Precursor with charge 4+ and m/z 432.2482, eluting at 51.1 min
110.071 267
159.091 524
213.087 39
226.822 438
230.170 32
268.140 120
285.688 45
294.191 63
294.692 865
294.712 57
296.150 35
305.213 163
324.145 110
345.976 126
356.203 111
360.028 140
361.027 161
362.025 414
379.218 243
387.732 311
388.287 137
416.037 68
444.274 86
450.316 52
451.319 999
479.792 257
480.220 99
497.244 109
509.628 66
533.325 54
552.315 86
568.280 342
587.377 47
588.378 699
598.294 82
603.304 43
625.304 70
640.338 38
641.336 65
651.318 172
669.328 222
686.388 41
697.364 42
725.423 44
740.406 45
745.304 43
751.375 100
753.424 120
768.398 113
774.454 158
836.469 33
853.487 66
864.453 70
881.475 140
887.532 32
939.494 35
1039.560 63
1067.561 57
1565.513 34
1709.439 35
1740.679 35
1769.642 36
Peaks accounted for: y1 451.319; y2 588.378; y2++ 294.692; y3 774.454; y3++ 387.732; y4 887.532; y4++ 444.274; y5++ 479.792; y10+++ 509.628; y11+++ 552.315; b3 356.203; b5 568.280; b6 669.328; b7 768.398; y3-NH3++ 379.218; b6-H2O 651.318; b7-NH3 751.375; a6 641.336; a7 740.406; int. PD 213.087; int. WH-CO 296.150; int. WH 324.145; int. QRPD 497.244; imm(H) 110.071; imm(W) 159.091; tag ion 305.213
Assignment: AQRPDTVALWHK[TMTpro]
Assignment confidence: 0.99
Modifications: a TMTpro tag on K12 | Theoretical neutral mass: 1724.9647 Da | Error: -0.6 ppm | Share of listed intensity explained: 66% | Species: Bdellovibrio bacteriovorus

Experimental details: Proteolytic enzyme: trypsin. Instrument used: Orbitrap Fusion Lumos.